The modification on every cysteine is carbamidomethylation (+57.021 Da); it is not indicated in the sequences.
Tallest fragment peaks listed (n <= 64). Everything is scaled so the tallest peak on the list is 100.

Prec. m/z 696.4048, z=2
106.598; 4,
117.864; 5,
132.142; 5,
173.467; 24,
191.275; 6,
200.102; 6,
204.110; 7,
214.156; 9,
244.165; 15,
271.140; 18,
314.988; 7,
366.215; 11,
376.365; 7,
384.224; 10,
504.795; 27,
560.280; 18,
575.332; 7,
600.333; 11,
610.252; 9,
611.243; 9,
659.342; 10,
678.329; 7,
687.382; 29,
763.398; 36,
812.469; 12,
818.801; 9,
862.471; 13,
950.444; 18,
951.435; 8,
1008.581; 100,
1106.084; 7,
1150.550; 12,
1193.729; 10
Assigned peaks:
  200.102 b2
  271.140 b3
  366.215 b4-18
  384.224 b4
  504.795 y10^2
  575.332 int PVAAHV
  812.469 y8
  1008.581 y10
Peptide candidates:
1. QAALPVAAHVVSTK, 90%
Modified residues: none | Elemental formula: C62H106N18O18 | Monoisotopic mass: 1390.7932 Da | Mass error: +1.3 ppm | Share of listed intensity explained: 39% | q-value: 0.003 | Protein: 60S ribosomal protein L21 (rpl21b, B6JXL3) | Location: 131-144 | Protein's organism: Schizosaccharomyces japonicus | Observed mass: 1390.795 Da | Order not shown by the fragments: Q1-A2, P5-V6, A7-K14

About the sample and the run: The sample was sourced from Schizosaccharomyces japonicus. The study asks which proteins stably or transiently associate with the nuclear poly(A)-binding protein Pab2 in fission yeast Schizosaccharomyces japonicus, as part of work on Pab2's role in centromeric heterochromatin. Biotinylated proteins from a strain expressing Pab2-TurboID were compared with those from the untagged parental strain. Cells lysed in RIPA buffer; biotinylated proteins captured on streptavidin beads, trypsin-digested, desalted on SOLAµ plates; label-free nanoLC-MS/MS (Easy-nLC 1200, 60-min C18 gradient) on Orbitrap Fusion; MaxQuant search. The digestion used trypsin. Instrument: Orbitrap Fusion; fragmentation: HCD.